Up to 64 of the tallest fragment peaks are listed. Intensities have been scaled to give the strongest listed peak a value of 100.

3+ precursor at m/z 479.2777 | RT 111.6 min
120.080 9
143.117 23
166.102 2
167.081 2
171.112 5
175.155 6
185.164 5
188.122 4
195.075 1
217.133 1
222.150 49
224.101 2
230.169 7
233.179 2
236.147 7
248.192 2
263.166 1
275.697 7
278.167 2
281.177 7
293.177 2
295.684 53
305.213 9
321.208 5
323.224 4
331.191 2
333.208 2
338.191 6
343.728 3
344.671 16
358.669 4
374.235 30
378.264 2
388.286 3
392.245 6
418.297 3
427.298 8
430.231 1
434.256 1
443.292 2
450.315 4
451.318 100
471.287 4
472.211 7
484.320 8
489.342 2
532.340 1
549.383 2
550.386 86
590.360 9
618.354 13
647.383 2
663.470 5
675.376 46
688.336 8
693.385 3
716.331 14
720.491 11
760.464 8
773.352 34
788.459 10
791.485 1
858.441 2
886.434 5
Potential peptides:
1. [+304.2071]-S[+79.9663]PFGIVK[+304.2071]: 98%
PTMs: a TMTpro tag on the N-terminus, phosphorylation on S1 and a TMTpro tag on K7
Elemental formula: C52[13C]14H109N10[15N]4O18P
Theoretical neutral mass: 1434.8133 Da
Precursor mass error: -1.4 ppm
Bond coverage: 5 of 6
Observed mass: 1434.811 Da
Residues whose order the peaks leave open: P2-F3
Assigned peaks: y1 at 451.318, y2 at 550.386, b4-H3PO4 at 675.376, b4 at 773.352, internal-GI-CO at 143.117, b3 at 716.331, b3-H3PO4 at 618.354, y4 at 720.491, b5-H3PO4 at 788.459, immonium F at 120.080, cleaved tag at 305.213, a3 at 688.336, b1 at 472.211, y2++ at 275.697, b5 at 886.434, y3 at 663.470, internal-GI at 171.112, b2-H3PO4 at 471.287, a5 at 858.441

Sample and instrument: Experimental condition: fraction: 1. The peptides result from digestion with trypsin. The fragments were produced by HCD.